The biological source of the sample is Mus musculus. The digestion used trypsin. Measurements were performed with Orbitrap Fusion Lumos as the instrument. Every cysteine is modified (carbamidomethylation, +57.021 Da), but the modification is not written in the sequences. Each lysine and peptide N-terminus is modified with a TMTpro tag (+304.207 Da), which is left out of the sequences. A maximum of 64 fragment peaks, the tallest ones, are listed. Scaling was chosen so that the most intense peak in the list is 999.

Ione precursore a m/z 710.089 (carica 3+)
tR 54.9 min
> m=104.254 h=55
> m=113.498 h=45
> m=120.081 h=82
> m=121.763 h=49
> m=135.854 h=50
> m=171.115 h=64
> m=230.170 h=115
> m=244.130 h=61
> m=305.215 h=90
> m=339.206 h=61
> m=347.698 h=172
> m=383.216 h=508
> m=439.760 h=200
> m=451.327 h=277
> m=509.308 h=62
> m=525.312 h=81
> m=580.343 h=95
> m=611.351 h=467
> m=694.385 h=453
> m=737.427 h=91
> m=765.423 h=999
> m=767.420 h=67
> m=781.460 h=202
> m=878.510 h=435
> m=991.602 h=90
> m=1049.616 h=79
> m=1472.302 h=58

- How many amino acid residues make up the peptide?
  Residue count: 15.

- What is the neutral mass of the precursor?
  From (m/z − 1.00728) × 3 we get 2127.245 Da.

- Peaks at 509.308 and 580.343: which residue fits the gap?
  The observed gap, 71.035, agrees with the residue mass of alanine (A), 71.037.

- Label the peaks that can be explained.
  120.081 F immonium
171.115 int. LG
244.130 int. GVS
305.215 cleaved tag
451.327 y1
509.308 b2
580.343 b3
611.351 y2
694.385 b4
737.427 a5
765.423 b5
781.460 y4
878.510 b6
991.602 b7

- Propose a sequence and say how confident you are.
    FGANAILGVSLAVCK - 99%

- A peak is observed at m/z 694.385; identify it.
  That peak, m/z 694.385, is b4: the first 4 residues (FGAN), charge 1+.

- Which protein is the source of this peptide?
  Gamma-enolase (Eno2, P17183), residues 106 to 120; the same sequence is also encoded elsewhere (other genes: 3).

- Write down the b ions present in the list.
  b2, b3, b4, b5, b6 and b7.